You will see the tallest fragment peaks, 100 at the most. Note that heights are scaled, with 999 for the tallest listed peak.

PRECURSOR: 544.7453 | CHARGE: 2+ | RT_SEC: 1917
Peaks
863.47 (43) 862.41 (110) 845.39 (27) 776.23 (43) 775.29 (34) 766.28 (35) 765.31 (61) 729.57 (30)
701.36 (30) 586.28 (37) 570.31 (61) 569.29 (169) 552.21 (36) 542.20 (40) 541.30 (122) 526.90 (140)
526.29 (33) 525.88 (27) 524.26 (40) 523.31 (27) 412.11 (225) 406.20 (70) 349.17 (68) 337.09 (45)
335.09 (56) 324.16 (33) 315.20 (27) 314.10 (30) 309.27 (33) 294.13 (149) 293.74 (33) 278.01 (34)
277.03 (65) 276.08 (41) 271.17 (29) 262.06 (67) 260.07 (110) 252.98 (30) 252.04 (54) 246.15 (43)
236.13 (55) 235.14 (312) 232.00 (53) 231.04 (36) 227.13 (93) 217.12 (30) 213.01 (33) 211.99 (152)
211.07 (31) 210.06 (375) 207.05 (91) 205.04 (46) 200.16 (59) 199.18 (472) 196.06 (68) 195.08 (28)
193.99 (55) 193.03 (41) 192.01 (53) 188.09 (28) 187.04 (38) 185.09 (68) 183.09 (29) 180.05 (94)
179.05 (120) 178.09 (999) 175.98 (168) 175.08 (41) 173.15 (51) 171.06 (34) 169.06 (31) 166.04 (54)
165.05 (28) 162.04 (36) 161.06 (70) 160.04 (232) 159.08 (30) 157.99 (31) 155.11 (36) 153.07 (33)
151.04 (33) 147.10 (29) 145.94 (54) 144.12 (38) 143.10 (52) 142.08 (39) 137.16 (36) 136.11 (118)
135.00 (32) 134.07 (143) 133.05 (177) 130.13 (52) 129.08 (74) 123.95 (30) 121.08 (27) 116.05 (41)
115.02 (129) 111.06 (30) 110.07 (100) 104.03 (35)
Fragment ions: 294.13 [y2], 765.31 [y6], 862.41 [y7], 227.13 [b2], 324.16 [b3], 199.18 [a2], 110.07 [H immonium], 136.11 [Y immonium], 766.28 [y6 isotope], 863.47 [y7 isotope]
Candidate peptides:
  LIPHNGYC(cam)D (35%)

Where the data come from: Protein cleavage by trypsin. Fragmented by HCD. Fragment m/z values are accurate only to about 0.5.